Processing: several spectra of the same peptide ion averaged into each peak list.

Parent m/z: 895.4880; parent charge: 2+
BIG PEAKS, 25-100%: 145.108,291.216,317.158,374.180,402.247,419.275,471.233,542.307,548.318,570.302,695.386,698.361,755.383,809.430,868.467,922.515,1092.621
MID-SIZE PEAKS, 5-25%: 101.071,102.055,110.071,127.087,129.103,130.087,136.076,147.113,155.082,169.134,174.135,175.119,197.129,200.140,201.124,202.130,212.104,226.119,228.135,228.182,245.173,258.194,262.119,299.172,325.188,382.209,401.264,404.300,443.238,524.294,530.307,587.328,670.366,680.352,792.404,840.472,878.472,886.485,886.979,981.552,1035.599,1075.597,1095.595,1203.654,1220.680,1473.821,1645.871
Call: [iTRAQ4plex]-GDGPVQGIINFEQK[iTRAQ4plex] - 99%
Intensity explained: 86% | Bonds covered: 13 of 13 | Residues whose order the peaks leave open: none
Assigned peaks: 101.071 = imm. Q, 102.055 = imm. E, 127.087 = int(GP-28), 145.108 = tag ion, 155.082 = int(GP), 169.134 = int(PV-28), 174.135 = a1, 197.129 = int(PV), 200.140 = int(VQ-28), 202.130 = b1, 228.135 = int(VQ), 262.119 = int(NF), 291.216 = y1, 299.172 = int(QGI), 317.158 = b2, 325.188 = int(PVQ), 374.180 = b3, 382.209 = int(GPVQ), 401.264 = y2-18, 402.247 = y2-17, 419.275 = y2, 443.238 = a4, 471.233 = b4, 530.307 = y3-18, 542.307 = a5, 548.318 = y3, 570.302 = b5, 670.366 = a6, 680.352 = b6-18, 695.386 = y4, 698.361 = b6, 755.383 = b7, 792.404 = y5-17, 809.430 = y5, 840.472 = a8, 868.467 = b8, 886.485 = p-18(2+), 886.979 = p-17(2+), 922.515 = y6, 981.552 = b9, 1035.599 = y7, 1075.597 = y8-17, 1092.621 = y8, 1095.595 = b10, 1203.654 = y9-17, 1220.680 = y9, 1473.821 = y12

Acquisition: The sample was taken from Plasmodium falciparum. The fragmentation method was HCD.